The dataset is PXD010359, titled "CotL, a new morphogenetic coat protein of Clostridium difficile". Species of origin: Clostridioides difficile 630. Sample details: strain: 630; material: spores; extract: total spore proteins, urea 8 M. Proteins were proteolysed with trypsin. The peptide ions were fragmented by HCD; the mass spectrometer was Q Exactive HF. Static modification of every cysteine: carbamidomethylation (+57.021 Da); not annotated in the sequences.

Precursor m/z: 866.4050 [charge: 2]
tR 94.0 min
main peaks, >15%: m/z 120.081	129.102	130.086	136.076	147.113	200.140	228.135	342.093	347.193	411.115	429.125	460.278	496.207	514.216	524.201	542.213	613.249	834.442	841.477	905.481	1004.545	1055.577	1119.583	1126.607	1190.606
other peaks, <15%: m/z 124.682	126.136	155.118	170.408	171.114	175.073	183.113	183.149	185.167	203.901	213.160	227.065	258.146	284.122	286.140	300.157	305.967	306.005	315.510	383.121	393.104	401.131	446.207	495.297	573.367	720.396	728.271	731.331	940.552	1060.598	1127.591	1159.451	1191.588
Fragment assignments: 147.113 y1, 347.193 y3, 460.278 y4, 573.367 y5, 720.396 y6, 834.442 y7, 905.481 y8, 1004.545 y9, 1119.583 y10, 1190.606 y11, 227.065 b2, 342.093 b3, 429.125 b4, 542.213 b5, 613.249 b6, 728.271 b7, 1159.451 b11, 129.102 y1-H2O, 130.086 y1-NH3, 258.146 y2-H2O, 841.477 y8-CH4SO, 940.552 y9-CH4SO, 1055.577 y10-CH4SO, 1126.607 y11-CH4SO, 411.115 b4-H2O, 524.201 b5-H2O, 401.131 a4, 514.216 a5, 171.114 internal-VA, 286.140 internal-ADV, 300.157 internal-IAD, 446.207 internal-ANM[+15.9949]L
Ranking:
#1 [-17.0265]-QDDSIADVANM[+15.9949]LIAEK	0.99
Elemental formula: C72H118N18O29S; Matched intensity: 73%; Bonds covered: 13 of 15; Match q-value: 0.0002; Protein: Uncharacterized CBS domain protein (CD630_34650, Q180W2); Location: 19-34; Precursor neutral mass: 1730.795 Da; Order taken from the database: Q1-D2, A14-E15